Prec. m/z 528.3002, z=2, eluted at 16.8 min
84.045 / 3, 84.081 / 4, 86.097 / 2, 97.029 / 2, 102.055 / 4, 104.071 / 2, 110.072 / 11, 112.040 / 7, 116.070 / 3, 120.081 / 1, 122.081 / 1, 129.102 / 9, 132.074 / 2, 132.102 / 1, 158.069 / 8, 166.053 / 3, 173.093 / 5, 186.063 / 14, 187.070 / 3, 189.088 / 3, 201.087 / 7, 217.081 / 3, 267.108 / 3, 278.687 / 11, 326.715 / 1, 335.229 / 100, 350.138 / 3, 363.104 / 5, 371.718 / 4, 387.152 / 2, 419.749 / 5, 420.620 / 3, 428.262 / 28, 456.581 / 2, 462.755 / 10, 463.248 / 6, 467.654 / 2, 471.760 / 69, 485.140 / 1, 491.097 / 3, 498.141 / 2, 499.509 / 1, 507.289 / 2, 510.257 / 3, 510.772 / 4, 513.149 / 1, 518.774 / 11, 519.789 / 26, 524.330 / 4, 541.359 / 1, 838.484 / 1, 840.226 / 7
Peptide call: AEADKPRRL (95%)
Mods: none
Elemental formula: C44H78N16O14
Monoisotopic mass: 1054.5883 Da
Explained intensity: 49%
Bond coverage: 4 of 8
Source protein: Ribosome biogenesis protein NOP53 (NOP53, Q9NZM5)
Organism: Homo sapiens
Order not fixed by the main ion series: A1-E2, A3-D4, P6-R8
Ion assignments:
y1: 132.102
y4: 541.359
y5²⁺: 335.229
y7²⁺: 428.262
b2: 201.087
b4: 387.152
b8²⁺: 462.755
y4-NH3: 524.330
y5-NH3²⁺: 326.715
y7-NH3: 838.484
y7-NH3²⁺: 419.749
a2: 173.093
prec-NH3²⁺: 519.789
internal-AD: 187.070
imm. E-H2O: 84.045
imm. K-NH3: 84.081
imm. L/I: 86.097
imm. E: 102.055

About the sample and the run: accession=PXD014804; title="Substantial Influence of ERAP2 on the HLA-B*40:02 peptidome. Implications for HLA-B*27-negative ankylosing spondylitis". The sample was prepared from Homo sapiens. The study asks how the aminopeptidase ERAP2 shapes the peptide repertoire presented by HLA-B*40:02, an MHC class I allele linked to ankylosing spondylitis. HLA-B*40:02-bound peptides from wild-type and CRISPR ERAP2-knockout C1R-B*40:02 transfectant cells were compared by label-free quantitative LC-MS/MS, with three independent preparations per cell line. Conditions of this sample: strain: HMy2.C1R transfected with HLA-B*40:02; material: B lymphoblastoid cells; extract: HLA class I-bound peptides (W6/32 immunoaffinity, acid elution). The peptides were analyzed without enzymatic digestion. The peptide ions were fragmented by HCD; the mass spectrometer was Q Exactive.